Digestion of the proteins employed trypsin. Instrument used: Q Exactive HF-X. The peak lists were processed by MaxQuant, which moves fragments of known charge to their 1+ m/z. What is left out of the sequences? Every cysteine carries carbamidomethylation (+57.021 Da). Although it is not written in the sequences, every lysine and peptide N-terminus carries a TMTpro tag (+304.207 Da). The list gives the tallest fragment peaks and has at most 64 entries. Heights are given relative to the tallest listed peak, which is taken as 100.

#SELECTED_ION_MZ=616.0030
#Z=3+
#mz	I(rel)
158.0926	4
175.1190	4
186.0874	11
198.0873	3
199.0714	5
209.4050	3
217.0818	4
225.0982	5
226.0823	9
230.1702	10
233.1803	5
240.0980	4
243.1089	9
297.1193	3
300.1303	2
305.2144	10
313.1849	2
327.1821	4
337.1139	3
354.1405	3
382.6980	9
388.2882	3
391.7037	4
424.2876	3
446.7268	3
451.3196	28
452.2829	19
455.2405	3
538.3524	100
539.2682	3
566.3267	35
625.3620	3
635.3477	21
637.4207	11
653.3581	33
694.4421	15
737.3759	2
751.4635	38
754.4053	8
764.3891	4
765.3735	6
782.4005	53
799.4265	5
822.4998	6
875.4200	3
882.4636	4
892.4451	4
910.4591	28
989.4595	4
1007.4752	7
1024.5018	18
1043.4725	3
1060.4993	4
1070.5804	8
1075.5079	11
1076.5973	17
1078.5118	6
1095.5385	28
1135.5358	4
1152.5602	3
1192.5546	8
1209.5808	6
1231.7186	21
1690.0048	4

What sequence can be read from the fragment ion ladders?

Precursor m/z = 616.0030, charge = 3+, neutral mass = 1844.987 Da.

Series: y; read from: C-terminus; start: water plus a proton (19.018):
y1 451.3196: +432.3018 = K(+304.21)
y2 538.3524: +87.0328 = S
y3 637.4207: +99.0683 = V
y4 694.4421: +57.0214 = G
y5 751.4635: +57.0214 = G
y6 822.4998: +71.0363 = A
Gap from the last y ion to MH+: 1023.49 = an unread stretch

Stepping through the b ions from the N-terminus, beginning from a proton (1.007):
b1 452.2829: +451.2756 = F with the terminal +304.21
b2 566.3267: +114.0438 = N
b3 653.3581: +87.0314 = S
b4 782.4005: +129.0424 = E
b5 910.4591: +128.0586 = Q
b6 1024.5018: +114.0427 = N
b7 1095.5385: +71.0367 = A
b8 1152.5602: +57.0217 = G
b9 1209.5808: +57.0206 = G
From the last b ion up to MH+ less water: 618.40 = an unread stretch

Peptide match FNSEQNAGGVSK; calc. mass 1844.988 Da.

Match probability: 0.99
Marked peaks:
y1	451.32
y2	538.35
y3	637.42
y4	694.44
y5	751.46
y6	822.50
b1	452.28
b2	566.33
b3	653.36
b4	782.40
b5	910.46
b6	1024.50
b7	1095.54
b8	1152.56
b9	1209.58
b3-H2O	635.35
b4-H2O	764.39
b4-NH3	765.37
b5-H2O	892.45
b6-NH3	1007.48
b7-NH3	1078.51
b8-NH3	1135.54
b9-NH3	1192.55
a1	424.29
a3	625.36
a4	754.41
a5	882.46
NA-CO internal	158.09
NA internal	186.09
SE-H2O internal	199.07
SE internal	217.08
QN internal	243.11
NAGG internal	300.13
cleaved tag	305.21